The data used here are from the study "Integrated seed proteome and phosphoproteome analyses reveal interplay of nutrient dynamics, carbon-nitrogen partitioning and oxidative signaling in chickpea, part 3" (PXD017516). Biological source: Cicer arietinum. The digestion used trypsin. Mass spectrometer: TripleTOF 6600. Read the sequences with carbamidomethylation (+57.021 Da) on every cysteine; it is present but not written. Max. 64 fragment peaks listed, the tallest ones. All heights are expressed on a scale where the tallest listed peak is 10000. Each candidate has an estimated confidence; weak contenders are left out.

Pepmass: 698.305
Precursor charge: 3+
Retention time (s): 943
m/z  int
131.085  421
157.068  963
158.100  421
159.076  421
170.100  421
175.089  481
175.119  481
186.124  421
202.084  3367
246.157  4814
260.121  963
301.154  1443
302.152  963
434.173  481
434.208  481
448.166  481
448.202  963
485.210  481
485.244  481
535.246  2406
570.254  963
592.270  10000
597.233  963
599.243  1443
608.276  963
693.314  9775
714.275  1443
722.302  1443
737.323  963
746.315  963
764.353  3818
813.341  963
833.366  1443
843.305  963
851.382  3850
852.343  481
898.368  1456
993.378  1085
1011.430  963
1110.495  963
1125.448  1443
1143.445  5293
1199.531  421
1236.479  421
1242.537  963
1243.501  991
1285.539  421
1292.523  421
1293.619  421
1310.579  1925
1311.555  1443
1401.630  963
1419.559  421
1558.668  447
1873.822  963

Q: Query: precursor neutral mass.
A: Result 2091.893 Da; calc: (m/z − 1.00728) × 3.

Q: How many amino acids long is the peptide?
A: 21 amino acid residues.

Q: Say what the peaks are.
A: 175.12 is y1, 246.16 is y2, 535.25 is y5, 592.27 is y6, 693.31 is y7, 764.35 is y8, 851.38 is y9, 1310.58 is y14, 202.08 is b2, 301.15 is b3, 1143.45 is b11, 1242.54 is b12, 1558.67 is b16, 833.37 is y9-H2O, 1873.82 is y19-H2O, 1125.45 is b11-H2O, 1311.56 is b13-H2O, 159.08 is int. GT

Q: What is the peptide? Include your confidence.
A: SNVEDTHGTSDVSATGSSDAR
Conf.: 0.99
Lower-ranked matches: nothing close

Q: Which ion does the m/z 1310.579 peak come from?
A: m/z 1310.579, ion y14, the last 14 residues (GTSDVSATGSSDAR), charge 1+.